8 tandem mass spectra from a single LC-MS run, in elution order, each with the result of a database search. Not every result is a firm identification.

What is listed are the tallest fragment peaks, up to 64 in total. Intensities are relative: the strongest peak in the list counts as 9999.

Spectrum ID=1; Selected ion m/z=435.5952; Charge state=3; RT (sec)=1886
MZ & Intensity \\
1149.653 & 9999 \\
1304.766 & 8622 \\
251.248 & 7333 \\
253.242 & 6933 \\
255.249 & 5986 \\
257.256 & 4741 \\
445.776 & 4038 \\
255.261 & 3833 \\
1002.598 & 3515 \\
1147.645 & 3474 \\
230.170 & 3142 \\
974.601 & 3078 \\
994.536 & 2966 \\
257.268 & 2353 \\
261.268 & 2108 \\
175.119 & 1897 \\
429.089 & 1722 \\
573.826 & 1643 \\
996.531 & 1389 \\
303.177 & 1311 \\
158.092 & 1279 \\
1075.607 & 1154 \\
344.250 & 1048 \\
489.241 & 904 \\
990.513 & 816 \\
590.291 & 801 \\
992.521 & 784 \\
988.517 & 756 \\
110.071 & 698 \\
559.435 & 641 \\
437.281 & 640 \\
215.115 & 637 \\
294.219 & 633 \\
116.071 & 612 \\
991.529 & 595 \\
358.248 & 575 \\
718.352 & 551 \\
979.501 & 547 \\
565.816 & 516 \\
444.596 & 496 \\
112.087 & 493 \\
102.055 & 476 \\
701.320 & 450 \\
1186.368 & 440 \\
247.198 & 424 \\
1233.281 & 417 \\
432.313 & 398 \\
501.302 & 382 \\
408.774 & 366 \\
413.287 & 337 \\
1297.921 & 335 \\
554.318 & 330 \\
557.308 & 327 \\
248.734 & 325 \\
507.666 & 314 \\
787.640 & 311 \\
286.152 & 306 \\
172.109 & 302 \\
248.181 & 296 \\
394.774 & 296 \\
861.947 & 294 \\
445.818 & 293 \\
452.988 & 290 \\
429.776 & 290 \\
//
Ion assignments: y_1 +R (175.119); y_3 +AG (303.177); y_5 +GE (489.241); y_6 +T (590.291); y_7 +Q (718.352); b_1^2 +[+229.1629]-K[+229.1629] (294.219); b_2^2 +Q (358.248); b_3^2 +T (408.774); b_4^2 +G (437.281); b_5 +E (1002.598); y_1-17 (158.092); y_2-17 (215.115); y_3-17 (286.152); y_7-17 (701.320); a_1 (559.435); a_5 (974.601); p (1304.766); imm. E (102.055); imm. R-17 (112.087); tag ion (230.170)
Ranking: {"[+229.1629]-K[+229.1629]QTGEAGR": "probable, 90%"}
Chemical formula: C49[13C]8H99N15[15N]2O17 | Error: +1.8 ppm | Matched intensity: 29% | Backbone bonds with an ion: 6 of 7 | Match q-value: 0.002 | From protein: Succinate--CoA ligase [ADP-forming] subunit beta, mitochondrial (SUCLA2, A0A3Q2DKI6)

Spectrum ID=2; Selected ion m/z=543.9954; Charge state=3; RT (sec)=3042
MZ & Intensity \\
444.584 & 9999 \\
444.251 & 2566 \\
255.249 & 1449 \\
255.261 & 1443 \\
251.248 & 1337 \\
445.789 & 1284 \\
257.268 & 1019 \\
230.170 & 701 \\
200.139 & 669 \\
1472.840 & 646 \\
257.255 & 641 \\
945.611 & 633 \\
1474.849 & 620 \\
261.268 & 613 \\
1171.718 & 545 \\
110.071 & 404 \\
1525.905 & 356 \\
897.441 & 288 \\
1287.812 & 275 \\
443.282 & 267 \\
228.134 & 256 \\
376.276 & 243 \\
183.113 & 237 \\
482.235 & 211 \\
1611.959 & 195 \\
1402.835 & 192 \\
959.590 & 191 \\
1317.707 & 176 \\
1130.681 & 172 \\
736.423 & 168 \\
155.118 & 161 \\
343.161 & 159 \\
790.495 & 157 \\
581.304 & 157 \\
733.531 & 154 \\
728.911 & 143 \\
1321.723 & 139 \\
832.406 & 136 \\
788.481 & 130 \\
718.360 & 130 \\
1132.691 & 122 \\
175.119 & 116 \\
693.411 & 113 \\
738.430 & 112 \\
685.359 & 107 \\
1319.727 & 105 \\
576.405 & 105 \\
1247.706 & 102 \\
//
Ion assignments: y_1 +K[+229.1629] (376.276); y_2 +K[+229.1629] (733.531); y_4 +PD (945.611); y_7 +VSR (1287.812); y_8 +D (1402.835); b_2 +NL (228.134); b_3 +D (343.161); b_6 +VSR (685.359); b_8 +PD (897.441); y_6-17 (1171.718); y_8-17^2 (693.411); a_2 (200.139); tag ion (230.170)
Ranking: {"NLDVSRPDK[+229.1629]K[+229.1629]": "favoured, 65%"}

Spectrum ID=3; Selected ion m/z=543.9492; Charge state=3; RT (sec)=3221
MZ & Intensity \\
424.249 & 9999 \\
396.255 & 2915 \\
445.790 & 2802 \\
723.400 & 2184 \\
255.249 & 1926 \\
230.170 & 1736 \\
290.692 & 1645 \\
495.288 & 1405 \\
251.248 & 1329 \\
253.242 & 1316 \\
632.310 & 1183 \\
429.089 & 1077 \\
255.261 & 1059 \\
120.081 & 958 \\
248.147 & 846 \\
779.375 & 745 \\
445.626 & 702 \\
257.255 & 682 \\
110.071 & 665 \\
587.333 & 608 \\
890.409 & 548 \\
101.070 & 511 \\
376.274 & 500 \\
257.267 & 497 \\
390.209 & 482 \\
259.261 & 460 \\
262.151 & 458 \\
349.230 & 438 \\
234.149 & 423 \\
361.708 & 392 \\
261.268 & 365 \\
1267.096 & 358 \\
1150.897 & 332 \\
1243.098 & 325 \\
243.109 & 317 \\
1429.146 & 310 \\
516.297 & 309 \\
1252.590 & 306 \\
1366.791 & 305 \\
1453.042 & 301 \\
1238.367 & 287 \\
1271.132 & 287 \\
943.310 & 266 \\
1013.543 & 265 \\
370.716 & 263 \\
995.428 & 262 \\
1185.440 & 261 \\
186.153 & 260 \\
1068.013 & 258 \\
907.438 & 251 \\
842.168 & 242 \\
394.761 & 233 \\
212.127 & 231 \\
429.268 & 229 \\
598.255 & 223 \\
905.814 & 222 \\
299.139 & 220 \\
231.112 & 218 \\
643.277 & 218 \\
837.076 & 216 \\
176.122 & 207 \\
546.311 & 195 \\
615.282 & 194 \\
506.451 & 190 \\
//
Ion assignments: y_2 +SR (262.151); y_3 +Q (390.209); y_5 +NQ (632.310); y_6 +F (779.375); y_7 +Q (907.438); b_1 +[+229.1629]-H[+57.0215] (424.249); b_2 +A (495.288); b_2^2 (248.147); b_4 +ID (723.400); y_5-17 (615.282); y_7-17 (890.409); a_1 (396.255); NQ internal (243.109); imm. Q (101.070); imm. H (110.071); imm. F (120.081); tag ion (230.170)
Ranking: {"[+229.1629]-H[+57.0215]AIDQFNQQSR": "probable, 90%"}
Chemical formula: C66[13C]4H109N22[15N]O22 | Error: +2.2 ppm | Matched intensity: 51% | Backbone bonds with an ion: 7 of 10 | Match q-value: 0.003

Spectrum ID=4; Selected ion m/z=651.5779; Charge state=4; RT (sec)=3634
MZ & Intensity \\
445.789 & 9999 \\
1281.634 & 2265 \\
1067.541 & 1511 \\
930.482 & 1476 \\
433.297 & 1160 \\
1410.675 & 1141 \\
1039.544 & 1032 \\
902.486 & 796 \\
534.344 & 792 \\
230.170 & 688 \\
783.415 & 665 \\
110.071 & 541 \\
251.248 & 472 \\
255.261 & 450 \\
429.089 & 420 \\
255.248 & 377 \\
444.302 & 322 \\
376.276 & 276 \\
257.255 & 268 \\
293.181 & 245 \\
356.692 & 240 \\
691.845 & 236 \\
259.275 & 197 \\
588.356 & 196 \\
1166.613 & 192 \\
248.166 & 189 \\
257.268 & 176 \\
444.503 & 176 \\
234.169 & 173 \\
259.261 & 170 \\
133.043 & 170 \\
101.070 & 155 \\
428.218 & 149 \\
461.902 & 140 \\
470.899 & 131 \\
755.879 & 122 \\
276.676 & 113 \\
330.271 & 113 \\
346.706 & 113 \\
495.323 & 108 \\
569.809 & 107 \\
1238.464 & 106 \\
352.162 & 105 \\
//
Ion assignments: y_1 +K[+229.1629] (376.276); y_2 +G (433.297); y_3 +T (534.344); b_2 +K[+229.1629]H (495.323); b_2^2 (248.166); b_3^2 +G (276.676); b_4^2 +C[+57.0215] (356.692); b_5 +A (783.415); b_6 +F (930.482); b_7 +H (1067.541); b_8 +V (1166.613); b_9 +D (1281.634); b_10 +E (1410.675); b_10^3 (470.899); a_1 (330.271); a_6 (902.486); a_7 (1039.544); HVD internal (352.162); imm. Q (101.070); imm. H (110.071); imm. C(cam) (133.043); tag ion (230.170)
Ranking: {"K[+229.1629]HGC[+57.0215]AFHVDEVQTGGGC[+57.0215]TGK[+229.1629]": "probable, 90%", "[+229.1629]-KHGC[+57.0215]AFHVDEVQTGGGC[+57.0215]TGK[+229.1629]": "outside chance, 5%"}
Chemical formula: C104[13C]8H177N31[15N]2O34S2 | Error: +1.5 ppm | Matched intensity: 49% | Backbone bonds with an ion: 12 of 19 | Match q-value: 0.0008

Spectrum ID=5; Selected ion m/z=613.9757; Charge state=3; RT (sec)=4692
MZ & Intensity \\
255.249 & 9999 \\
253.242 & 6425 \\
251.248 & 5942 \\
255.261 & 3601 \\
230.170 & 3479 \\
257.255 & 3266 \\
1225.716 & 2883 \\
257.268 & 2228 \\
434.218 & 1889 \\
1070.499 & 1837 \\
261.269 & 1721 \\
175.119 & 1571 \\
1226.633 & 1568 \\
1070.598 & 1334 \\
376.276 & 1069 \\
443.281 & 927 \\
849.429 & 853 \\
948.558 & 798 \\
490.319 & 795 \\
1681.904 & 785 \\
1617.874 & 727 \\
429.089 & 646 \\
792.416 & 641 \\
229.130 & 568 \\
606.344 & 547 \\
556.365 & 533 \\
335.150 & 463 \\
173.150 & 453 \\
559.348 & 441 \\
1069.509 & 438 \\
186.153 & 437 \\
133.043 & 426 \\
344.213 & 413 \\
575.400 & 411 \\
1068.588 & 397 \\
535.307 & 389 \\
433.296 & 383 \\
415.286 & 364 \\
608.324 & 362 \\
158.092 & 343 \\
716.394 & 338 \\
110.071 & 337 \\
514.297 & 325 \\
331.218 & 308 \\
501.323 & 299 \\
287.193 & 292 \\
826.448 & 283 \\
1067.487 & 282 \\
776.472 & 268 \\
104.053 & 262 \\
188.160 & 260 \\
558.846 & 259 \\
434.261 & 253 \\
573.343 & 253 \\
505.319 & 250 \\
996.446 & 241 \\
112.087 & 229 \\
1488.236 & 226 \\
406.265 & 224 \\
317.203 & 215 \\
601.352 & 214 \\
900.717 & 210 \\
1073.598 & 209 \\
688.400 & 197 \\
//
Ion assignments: y_1 +K[+229.1629] (376.276); y_2 +G (433.296); y_3 +G (490.319); b_1 +[+229.1629]-N (344.213); b_2 +V (443.281); b_3 +L (556.365); b_4 +C[+57.0215] (716.394); y_4-17 (601.352); a_2 (415.286); a_4 (688.400); imm. C(cam) (133.043); tag ion (230.170)
Ranking: {"[+229.1629]-NVLC[+57.0215]SSC[+57.0215]N[+0.9840]GQGGK[+229.1629]": "favoured, 70%"}

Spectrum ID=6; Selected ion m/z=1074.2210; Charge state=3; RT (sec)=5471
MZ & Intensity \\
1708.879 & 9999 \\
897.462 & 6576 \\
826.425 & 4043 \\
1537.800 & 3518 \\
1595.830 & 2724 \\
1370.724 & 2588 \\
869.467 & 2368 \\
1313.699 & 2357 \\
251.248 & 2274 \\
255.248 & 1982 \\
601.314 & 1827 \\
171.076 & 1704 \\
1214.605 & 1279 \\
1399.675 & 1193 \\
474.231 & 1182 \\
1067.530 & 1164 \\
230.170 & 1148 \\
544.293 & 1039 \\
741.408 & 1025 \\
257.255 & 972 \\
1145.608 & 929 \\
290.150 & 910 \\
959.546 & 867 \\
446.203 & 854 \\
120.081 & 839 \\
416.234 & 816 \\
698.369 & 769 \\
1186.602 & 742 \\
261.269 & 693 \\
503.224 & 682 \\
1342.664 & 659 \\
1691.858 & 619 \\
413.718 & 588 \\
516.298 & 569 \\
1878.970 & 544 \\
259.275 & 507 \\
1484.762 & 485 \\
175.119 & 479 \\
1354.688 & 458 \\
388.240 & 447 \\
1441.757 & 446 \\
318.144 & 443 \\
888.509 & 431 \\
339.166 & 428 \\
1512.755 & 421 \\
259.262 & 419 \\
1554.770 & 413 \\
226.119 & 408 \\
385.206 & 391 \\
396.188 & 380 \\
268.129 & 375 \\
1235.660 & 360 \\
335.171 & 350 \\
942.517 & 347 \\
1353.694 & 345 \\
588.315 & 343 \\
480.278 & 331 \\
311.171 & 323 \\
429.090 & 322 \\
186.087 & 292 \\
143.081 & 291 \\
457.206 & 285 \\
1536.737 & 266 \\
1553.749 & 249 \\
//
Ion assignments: y_1 +R (175.119); y_4 +P[+15.9949]GE (474.231); y_6 +GK[+229.1629] (888.509); y_7 +A (959.546); y_7^2 (480.278); y_9 +GE (1145.608); y_11 +PA (1313.699); y_12 +G (1370.724); y_13 +A (1441.757); y_15 +GP (1595.830); y_16 +P[+15.9949] (1708.879); y_18 +GL (1878.970); b_2 +[+229.1629]-GE (416.234); b_3 +Q (544.293); b_4 +G (601.314); b_5 +P (698.369); b_7 +AG (826.425); b_8 +A (897.462); b_10 +P[+15.9949]G (1067.530); b_11 +F (1214.605); b_12 +Q (1342.664); b_13 +G (1399.675); b_14 +L (1512.755); y_4-17 (457.206); y_7-17 (942.517); y_12-17 (1353.694); y_16-17 (1691.858); a_2 (388.240); a_3 (516.298); a_8 (869.467); a_11 (1186.602); a_14 (1484.762); P[+15.9949]G-28 internal (143.081); P[+15.9949]G internal (171.076); QG internal (186.087); GPA internal (226.119); P[+15.9949]GP internal (268.129); P[+15.9949]GF internal (318.144); P[+15.9949]GPA internal (339.166); P[+15.9949]GPAG internal (396.188); P[+15.9949]GFQ internal (446.203); P[+15.9949]GFQG internal (503.224); imm. F (120.081); tag ion (230.170); y_12-17 13C (1354.688)
Ranking: {"[+229.1629]-GEQGPAGAP[+15.9949]GFQGLP[+15.9949]GPAGPAGEAGK[+229.1629]P[+15.9949]GER": "favoured, 75%"}

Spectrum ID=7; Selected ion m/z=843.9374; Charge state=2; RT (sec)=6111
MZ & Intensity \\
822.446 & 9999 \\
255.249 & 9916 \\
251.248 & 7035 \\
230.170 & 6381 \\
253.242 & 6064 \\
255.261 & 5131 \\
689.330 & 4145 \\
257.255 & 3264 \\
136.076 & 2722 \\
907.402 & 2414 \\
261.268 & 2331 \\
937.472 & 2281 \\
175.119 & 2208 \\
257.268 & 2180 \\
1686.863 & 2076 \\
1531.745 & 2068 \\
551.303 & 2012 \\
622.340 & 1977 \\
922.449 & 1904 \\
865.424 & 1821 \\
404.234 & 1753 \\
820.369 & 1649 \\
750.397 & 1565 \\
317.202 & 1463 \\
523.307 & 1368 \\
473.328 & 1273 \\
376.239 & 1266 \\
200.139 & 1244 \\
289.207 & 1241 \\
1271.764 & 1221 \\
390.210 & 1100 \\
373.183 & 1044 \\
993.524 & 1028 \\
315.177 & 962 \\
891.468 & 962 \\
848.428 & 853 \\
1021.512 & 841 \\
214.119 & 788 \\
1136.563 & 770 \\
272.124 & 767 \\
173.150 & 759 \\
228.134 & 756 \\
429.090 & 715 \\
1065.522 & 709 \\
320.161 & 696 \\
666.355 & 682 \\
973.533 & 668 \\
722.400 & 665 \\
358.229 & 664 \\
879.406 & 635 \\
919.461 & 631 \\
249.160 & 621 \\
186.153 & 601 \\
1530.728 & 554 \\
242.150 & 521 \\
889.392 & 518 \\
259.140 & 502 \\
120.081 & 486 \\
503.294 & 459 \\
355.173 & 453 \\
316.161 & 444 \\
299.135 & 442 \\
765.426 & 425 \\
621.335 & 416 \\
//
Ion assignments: y_1 +R (175.119); y_4 +GGT (390.210); y_5 +I (503.294); y_6 +Y (666.355); y_7 +V (765.426); y_8 +G (822.446); y_9 +N[+0.9840] (937.472); y_10 +Q (1065.522); y_11 +A (1136.563); b_1 +[+229.1629]-S (317.202); b_2 +S (404.234); b_3 +F (551.303); b_4 +A (622.340); b_5 +Q (750.397); b_6 +N[+0.9840] (865.424); b_7 +G (922.449); b_8 +V (1021.512); y_2-17 (259.140); y_3-18 (315.177); y_3-17 (316.161); y_4-17 (373.183); y_9-18 (919.461); a_1 (289.207); a_2 (376.239); a_3 (523.307); a_5 (722.400); a_8 (993.524); p (1686.863); IGG internal (228.134); N[+0.9840]GV internal (272.124); GVY internal (320.161); imm. F (120.081); imm. Y (136.076); tag ion (230.170)
Ranking: {"[+229.1629]-SSFAQN[+0.9840]GVYIGGTR": "secure, 99%"}
Chemical formula: C71[13C]4H116N19[15N]O24 | Error: +1.6 ppm | Matched intensity: 48% | Backbone bonds with an ion: 11 of 13 | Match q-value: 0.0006 | From protein: Profilin (A0A3Q2E9M8)

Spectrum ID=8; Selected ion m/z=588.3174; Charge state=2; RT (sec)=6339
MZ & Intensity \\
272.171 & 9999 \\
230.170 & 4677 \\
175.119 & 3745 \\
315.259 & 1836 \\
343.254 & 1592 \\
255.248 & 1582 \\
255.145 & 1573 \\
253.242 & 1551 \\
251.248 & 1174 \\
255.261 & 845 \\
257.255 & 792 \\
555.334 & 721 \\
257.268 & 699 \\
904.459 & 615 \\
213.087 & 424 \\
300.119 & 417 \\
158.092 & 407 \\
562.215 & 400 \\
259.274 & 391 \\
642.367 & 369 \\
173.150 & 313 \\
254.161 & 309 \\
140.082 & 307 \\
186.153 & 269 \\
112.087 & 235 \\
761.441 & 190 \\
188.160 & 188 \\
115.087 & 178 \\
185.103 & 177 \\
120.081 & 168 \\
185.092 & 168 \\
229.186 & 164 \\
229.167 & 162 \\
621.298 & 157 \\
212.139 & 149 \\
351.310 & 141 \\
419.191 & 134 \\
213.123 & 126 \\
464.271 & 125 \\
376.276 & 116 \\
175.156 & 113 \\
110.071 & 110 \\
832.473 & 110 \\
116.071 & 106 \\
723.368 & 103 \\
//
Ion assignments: y_1 +R (175.119); y_2 +P (272.171); y_5 +SFD (621.298); b_1 +[+229.1629]-L (343.254); b_3 +PD (555.334); b_4 +S (642.367); b_6 +FD (904.459); y_1-17 (158.092); y_2-18 (254.161); y_2-17 (255.145); a_1 (315.259); PD-28 internal (185.092); PD internal (213.087); PDS internal (300.119); PDSFD internal (562.215); imm. R-17 (112.087); imm. F (120.081); tag ion (230.170)
Ranking: {"[+229.1629]-LPDSFDPR": "secure, 98%"}
Chemical formula: C50[13C]4H83N12[15N]O16 | Error: +1.5 ppm | Matched intensity: 73% | Backbone bonds with an ion: 5 of 7 | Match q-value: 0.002 | From protein: Cathepsin B (A0A3Q2EKC1)

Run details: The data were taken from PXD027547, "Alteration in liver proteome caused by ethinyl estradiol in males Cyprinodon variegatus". Source organism: Cyprinodon variegatus. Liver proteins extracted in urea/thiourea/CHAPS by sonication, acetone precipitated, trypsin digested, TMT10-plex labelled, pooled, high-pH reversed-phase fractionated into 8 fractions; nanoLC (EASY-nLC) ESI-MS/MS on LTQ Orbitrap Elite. Proteins were proteolysed with trypsin. The spectra were recorded on LTQ Orbitrap Elite.